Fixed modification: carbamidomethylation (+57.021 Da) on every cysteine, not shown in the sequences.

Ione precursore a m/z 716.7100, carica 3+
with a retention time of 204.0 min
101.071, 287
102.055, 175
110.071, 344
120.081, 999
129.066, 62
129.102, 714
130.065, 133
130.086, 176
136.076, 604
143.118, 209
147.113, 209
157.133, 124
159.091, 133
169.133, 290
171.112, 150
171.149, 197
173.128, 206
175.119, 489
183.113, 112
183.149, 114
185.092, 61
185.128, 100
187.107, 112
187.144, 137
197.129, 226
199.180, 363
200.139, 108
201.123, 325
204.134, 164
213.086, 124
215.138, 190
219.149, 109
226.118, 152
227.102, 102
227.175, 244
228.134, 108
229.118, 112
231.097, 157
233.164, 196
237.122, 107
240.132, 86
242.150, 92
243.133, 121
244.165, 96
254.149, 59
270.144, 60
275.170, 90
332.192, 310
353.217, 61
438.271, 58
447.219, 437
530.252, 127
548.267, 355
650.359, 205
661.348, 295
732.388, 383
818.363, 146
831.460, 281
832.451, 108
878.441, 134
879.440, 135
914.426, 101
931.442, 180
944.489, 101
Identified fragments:
- y1-H2O, 129.102
- y5, 447.219
- y8, 732.388
- a2, 199.180
- y6, 548.267
- y4, 332.192
- y7, 661.348
- y9, 831.460
- b2, 227.175
- y1, 147.113
- b8, 931.442
- y1-NH3, 130.086
- y2, 204.134
- b7, 818.363
- y6-H2O, 530.252
- y2-NH3, 187.107
- b8-NH3, 914.426
- y3, 275.170
Match: LITTNDCILSSVVALTN(+0.98)GAGK (0.99)
Molecular formula: C91H158N24O33S
Bonds covered: 12 of 20
Residues the ladder does not order: T3-C7, L9-V12

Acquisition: This one is from Homo sapiens. Experimental condition: material: peripheral blood mononuclear cells; treatment: untreated control; extract: nuclear proteins; method: Q Exactive LC-MS/MS. The proteins were cleaved with trypsin. The fragments were produced by HCD.